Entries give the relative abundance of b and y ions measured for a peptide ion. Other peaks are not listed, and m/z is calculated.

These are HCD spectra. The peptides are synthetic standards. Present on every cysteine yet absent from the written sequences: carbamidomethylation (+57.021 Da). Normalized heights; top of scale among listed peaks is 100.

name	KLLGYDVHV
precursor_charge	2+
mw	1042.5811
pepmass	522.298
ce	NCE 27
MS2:
118.086 3 <y1>
242.186 20 <b2>
255.145 45 <y2>
354.214 44 <y3>
355.270 13 <b3>
401.708 1 <y7^2+>
412.292 2 <b4>
458.250 1 <y8^2+>
463.758 64 <b8^2+>
469.241 7 <y4>
575.355 3 <b5>
632.304 6 <y5>
689.325 48 <y6>
690.382 43 <b6>
789.451 44 <b7>
802.409 100 <y7>
915.493 49 <y8>
926.509 4 <b8>
$$$$

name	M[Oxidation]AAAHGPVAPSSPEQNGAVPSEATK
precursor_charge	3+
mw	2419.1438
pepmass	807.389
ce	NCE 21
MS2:
147.113 2 <y1>
319.198 8 <y3>
547.258 4 <b12^2+>
632.325 100 <y6>
660.306 7 <b14^2+>
664.328 50 <y13^2+>
707.844 8 <y14^2+>
724.335 8 <b15^2+>
731.393 17 <y7>
751.356 16 <b8>
751.360 16 <y15^2+>
781.357 13 <b16^2+>
799.886 33 <y16^2+>
809.868 13 <b17^2+>
822.393 59 <b9>
835.405 4 <y17^2+>
845.386 32 <b18^2+>
859.452 20 <y9>
894.920 46 <b19^2+>
973.495 12 <y10>
1006.477 9 <b11>
1093.510 37 <b12>
1327.649 7 <y13>
$$$$

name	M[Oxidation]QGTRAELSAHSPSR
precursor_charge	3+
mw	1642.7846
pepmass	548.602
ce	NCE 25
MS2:
175.119 18 <y1>
276.101 17 <b2>
292.151 78 <y5^2+>
327.670 25 <y6^2+>
359.204 33 <y3>
371.186 24 <y7^2+>
395.679 14 <b7^2+>
427.728 47 <y8^2+>
446.236 100 <y4>
452.221 21 <b8^2+>
495.737 27 <b9^2+>
531.256 21 <b10^2+>
583.295 64 <y5>
599.785 54 <b11^2+>
643.301 31 <b12^2+>
654.332 16 <y6>
684.853 99 <y13^2+>
735.344 13 <b14^2+>
741.364 29 <y7>
748.882 15 <y14^2+>
790.351 29 <b7>
903.435 10 <b8>
990.467 9 <b9>
1061.504 41 <b10>
$$$$

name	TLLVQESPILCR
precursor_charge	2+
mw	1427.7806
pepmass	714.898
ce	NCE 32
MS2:
175.119 29 <y1>
215.139 100 <b2>
328.223 67 <b3>
427.292 11 <b4>
448.234 10 <y3>
658.370 36 <y5>
745.403 48 <y6>
771.425 17 <b7>
874.445 58 <y7>
1002.504 84 <y8>
1101.572 45 <y9>
1214.656 18 <y10>
$$$$

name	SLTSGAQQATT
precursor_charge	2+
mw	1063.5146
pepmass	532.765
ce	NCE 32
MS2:
120.066 15 <y1>
201.123 100 <b2>
221.113 13 <y2>
302.171 25 <b3>
676.326 5 <y7>
844.416 8 <b9>
$$$$

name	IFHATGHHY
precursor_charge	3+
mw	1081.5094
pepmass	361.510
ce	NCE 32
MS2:
182.081 10 <y1>
319.140 100 <y2>
398.219 9 <b3>
411.686 30 <y7^2+>
456.199 10 <y3>
485.220 3 <y8^2+>
513.220 9 <y4>
614.268 21 <y5>
685.305 43 <y6>
$$$$

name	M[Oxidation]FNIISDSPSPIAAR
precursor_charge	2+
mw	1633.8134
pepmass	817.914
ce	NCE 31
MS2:
175.119 7 <y1>
246.156 5 <y2>
295.111 61 <b2>
317.193 8 <y3>
409.154 60 <b3>
522.238 49 <b4>
527.330 10 <y5>
557.299 1 <y11^2+>
614.362 3 <y6>
635.322 5 <b5>
711.415 31 <y7>
722.354 1 <b6>
798.447 61 <y8>
913.474 22 <y9>
924.413 1 <b8>
1000.506 100 <y10>
1113.590 79 <y11>
1226.674 17 <y12>
1340.717 15 <y13>
$$$$

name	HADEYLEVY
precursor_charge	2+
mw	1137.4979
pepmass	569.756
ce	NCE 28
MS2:
182.081 35 <y1>
209.103 3 <b2>
281.150 16 <y2>
308.622 1 <b5^2+>
324.130 2 <b3>
365.164 4 <b6^2+>
410.192 1 <y3>
429.685 2 <b7^2+>
453.173 6 <b4>
616.236 31 <b5>
729.320 31 <b6>
858.363 100 <b7>
957.431 20 <b8>
$$$$